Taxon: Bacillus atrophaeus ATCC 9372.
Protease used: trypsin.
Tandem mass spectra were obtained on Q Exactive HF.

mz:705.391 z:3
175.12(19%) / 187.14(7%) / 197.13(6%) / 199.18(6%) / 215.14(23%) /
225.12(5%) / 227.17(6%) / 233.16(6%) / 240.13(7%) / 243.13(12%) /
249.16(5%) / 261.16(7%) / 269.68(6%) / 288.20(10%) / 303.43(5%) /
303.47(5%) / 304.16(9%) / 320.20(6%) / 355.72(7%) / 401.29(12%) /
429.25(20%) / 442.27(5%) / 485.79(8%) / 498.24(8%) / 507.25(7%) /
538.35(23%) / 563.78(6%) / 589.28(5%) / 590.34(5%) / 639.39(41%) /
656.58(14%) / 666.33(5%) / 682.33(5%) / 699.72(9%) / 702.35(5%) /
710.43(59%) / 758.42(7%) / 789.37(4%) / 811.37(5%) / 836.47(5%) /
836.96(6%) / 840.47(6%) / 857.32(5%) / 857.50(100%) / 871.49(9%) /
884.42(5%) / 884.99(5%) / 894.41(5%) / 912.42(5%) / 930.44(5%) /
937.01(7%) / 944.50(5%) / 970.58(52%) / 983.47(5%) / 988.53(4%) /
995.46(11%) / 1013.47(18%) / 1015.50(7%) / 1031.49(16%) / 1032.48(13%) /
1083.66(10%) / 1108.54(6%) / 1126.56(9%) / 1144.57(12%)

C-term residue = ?
Residue: arginine (R).

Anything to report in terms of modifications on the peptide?
The answer is no.

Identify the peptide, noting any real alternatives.
1. ELAEKEETTILFATHLLR [0.99]

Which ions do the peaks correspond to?
175.12: y1 | 288.20: y2 | 401.29: y3 | 538.35: y4 | 269.68: y4^2 | 639.39: y5 | 320.20: y5^2 | 710.43: y6 | 355.72: y6^2 | 857.50: y7 | 429.25: y7^2 | 970.58: y8 | 485.79: y8^2 | 1083.66: y9 | 836.47: y14^2 | 243.13: b2 | 930.44: b8 | 1031.49: b9 | 1144.57: b10 | 261.16: y4-17^2 | 840.47: y7-17 | 225.12: b2-18 | 682.33: b6-18 | 912.42: b8-18 | 1013.47: b9-18 | 507.25: b9-18^2 | 1126.56: b10-18 | 563.78: b10-18^2 | 215.14: a2 | 699.72: prec-17^3 | 199.18: int. IL-28 | 227.17: int. IL | 836.96: y14^2 M+1